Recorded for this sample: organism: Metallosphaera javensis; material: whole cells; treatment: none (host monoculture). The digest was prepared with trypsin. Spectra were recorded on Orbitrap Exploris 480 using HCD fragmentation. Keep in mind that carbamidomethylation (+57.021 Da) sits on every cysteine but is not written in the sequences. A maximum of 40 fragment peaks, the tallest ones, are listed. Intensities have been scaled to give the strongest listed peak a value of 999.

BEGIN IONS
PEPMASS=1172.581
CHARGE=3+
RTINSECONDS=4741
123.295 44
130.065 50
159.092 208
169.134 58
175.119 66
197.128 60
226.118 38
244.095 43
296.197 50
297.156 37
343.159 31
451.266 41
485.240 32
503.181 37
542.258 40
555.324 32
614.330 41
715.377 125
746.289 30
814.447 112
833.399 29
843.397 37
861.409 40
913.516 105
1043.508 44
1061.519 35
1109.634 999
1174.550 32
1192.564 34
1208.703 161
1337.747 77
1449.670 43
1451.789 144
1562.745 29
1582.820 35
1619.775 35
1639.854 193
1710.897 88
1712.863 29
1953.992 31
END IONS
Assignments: 159.092 imm W; 169.134 internal-VP-CO; 175.119 y1; 197.128 internal-VP; 226.118 b3-H2O; 244.095 internal-NE; 296.197 internal-VPV; 297.156 b4-H2O; 343.159 internal-NEV; 451.266 y3; 485.240 b6-H2O; 542.258 b7-H2O; 555.324 y9(2+); 614.330 y4; 715.377 y5; 814.447 y6; 843.397 b10-H2O; 861.409 b10; 913.516 y7; 1043.508 b12-H2O; 1061.519 b12; 1109.634 y9; 1174.550 b13-H2O; 1192.564 b13; 1208.703 y10; 1337.747 y11; 1449.670 b16; 1451.789 y12; 1562.745 b17; 1582.820 y13; 1619.775 b18; 1639.854 y14; 1710.897 y15; 1953.992 y17
Top hit: AATATSGPGFSLMAEGIGWAGMNEVPVVVTYYIR
Match probability: 99%
Runners-up: -
Modifications: none
Matched intensity: 94%
Cleavages seen: 19 of 33